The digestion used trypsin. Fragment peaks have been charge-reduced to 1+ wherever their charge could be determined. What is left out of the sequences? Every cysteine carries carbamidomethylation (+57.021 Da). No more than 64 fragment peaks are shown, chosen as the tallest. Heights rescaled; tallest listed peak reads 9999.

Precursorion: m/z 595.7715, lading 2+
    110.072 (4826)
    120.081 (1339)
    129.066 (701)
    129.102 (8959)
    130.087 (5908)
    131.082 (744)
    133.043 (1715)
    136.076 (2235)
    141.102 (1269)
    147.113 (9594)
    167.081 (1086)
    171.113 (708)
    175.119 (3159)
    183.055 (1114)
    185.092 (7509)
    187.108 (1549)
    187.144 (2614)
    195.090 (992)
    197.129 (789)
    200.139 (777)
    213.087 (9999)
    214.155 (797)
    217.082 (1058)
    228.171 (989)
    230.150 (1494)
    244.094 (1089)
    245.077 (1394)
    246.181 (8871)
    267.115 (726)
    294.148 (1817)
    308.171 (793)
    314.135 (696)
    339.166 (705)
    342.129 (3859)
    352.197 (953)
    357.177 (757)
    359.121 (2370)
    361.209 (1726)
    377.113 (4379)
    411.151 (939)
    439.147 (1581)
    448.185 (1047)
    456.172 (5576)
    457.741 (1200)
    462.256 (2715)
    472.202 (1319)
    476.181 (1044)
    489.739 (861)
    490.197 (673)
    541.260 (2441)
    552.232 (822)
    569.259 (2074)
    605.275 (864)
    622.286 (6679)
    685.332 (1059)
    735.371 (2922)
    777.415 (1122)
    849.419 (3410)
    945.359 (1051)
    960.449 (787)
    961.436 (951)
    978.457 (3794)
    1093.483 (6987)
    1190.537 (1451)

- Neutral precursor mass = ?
  The neutral mass is 1189.528 Da, from (m/z − 1.00728) × 2.

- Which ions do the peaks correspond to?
  147.11 [y_1 +K]; 246.18 [y_2 +V]; 361.21 [y_3 +D]; 462.26 [y_4 +T]; 622.29 [y_5 +C]; 735.37 [y_6 +I]; 849.42 [y_7 +N]; 978.46 [y_8 +E]; 1093.48 [y_9 +D]; 213.09 [b_2 +PD]; 342.13 [b_3 +E]; 456.17 [b_4 +N]; 569.26 [b_5 +I]; 945.36 [b_8 +CTD]; 129.10 [y_1-H2O]; 130.09 [y_1-NH3]; 228.17 [y_2-H2O]; 960.45 [y_8-H2O]; 961.44 [y_8-NH3]; 439.15 [b_4-NH3]; 552.23 [b_5-NH3]; 185.09 [a_2]; 314.14 [a_3]; 541.26 [a_5]; 1190.54 [p]; 217.08 [internal TD]; 244.09 [internal EN]; 245.08 [internal DE]; 339.17 [internal ENI-H2O]; 357.18 [internal ENI]; 359.12 [internal DEN]; 377.11 [internal CTD]; 472.20 [internal DENI]; 476.18 [internal CTDV]; 490.20 [internal ICTD]; 133.04 [immonium C(cam)]

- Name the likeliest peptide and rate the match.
  PDENICTDVK (almost certain)